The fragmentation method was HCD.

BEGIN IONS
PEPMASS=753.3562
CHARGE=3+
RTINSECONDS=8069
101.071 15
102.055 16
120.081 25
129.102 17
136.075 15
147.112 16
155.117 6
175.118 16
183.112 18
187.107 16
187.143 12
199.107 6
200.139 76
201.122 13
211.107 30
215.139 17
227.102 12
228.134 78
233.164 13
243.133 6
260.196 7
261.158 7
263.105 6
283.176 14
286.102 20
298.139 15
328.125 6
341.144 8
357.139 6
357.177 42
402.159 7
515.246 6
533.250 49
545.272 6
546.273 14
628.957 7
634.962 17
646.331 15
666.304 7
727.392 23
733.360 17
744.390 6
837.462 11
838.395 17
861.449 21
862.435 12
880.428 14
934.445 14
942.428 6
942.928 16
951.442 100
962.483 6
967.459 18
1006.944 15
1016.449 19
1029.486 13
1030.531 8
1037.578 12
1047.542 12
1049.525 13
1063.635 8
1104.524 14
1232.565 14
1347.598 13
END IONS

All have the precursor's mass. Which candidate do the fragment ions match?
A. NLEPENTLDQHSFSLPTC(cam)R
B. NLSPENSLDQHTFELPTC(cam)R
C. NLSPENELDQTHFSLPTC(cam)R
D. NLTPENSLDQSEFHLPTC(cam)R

The answer is A, NLEPENTLDQHSFSLPTC(cam)R.

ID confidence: near certain, 99%
Peak labels: 101.071 imm Q, 102.055 imm E, 120.081 imm F, 175.118 y1, 183.112 int SL-H2O, 187.143 int TL-CO, 199.107 int PT, 200.139 a2, 201.122 int SL, 211.107 b2-NH3, 215.139 int TL, 227.102 int EP, 228.134 b2, 243.133 int LE, 341.144 int PEN, 357.177 b3, 515.246 y4-H2O, 533.250 y4, 646.331 y5, 733.360 y6, 838.395 y14++, 862.435 y7-H2O, 880.428 y7, 942.428 y16-H2O++, 942.928 y16-NH3++, 951.442 y16++, 967.459 y8, 1006.944 y17-H2O++, 1104.524 y9, 1232.565 y10, 1347.598 y11